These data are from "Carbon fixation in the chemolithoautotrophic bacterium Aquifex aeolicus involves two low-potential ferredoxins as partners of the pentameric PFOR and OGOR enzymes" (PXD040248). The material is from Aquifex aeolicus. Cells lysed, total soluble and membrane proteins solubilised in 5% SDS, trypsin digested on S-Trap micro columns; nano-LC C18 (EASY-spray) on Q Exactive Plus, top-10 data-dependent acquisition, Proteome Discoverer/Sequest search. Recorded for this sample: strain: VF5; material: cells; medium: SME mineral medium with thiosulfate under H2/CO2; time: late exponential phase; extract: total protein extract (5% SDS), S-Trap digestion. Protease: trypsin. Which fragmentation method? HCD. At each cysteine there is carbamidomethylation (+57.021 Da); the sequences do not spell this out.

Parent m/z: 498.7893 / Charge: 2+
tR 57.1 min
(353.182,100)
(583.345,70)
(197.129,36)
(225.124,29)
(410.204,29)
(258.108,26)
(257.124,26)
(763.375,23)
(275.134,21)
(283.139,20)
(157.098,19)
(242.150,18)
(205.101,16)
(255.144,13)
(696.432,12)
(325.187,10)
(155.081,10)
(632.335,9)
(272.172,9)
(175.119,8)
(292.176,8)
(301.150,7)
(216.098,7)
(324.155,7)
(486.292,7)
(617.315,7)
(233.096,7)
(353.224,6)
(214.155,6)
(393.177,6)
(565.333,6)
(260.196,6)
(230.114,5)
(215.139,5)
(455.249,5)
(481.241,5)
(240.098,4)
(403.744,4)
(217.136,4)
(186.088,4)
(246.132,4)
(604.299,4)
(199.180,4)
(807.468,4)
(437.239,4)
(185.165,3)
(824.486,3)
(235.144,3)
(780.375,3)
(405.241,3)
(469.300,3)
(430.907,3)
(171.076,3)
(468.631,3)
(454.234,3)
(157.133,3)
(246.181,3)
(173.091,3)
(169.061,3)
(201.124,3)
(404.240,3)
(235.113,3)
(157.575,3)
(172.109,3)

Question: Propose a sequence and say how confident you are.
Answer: ATQLPPELK (very strong)

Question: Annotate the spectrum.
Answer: [(260.196, "y2"), (486.292, "y4"), (583.345, "y5"), (292.176, "y5++"), (696.432, "y6"), (824.486, "y7"), (173.091, "b2"), (301.150, "b3"), (565.333, "y5-H2O"), (807.468, "y7-NH3"), (403.744, "y7-H2O++"), (155.081, "b2-H2O"), (283.139, "b3-H2O"), (324.155, "int PPE"), (437.239, "int LPPE")]

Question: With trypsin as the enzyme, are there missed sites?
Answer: No site was missed.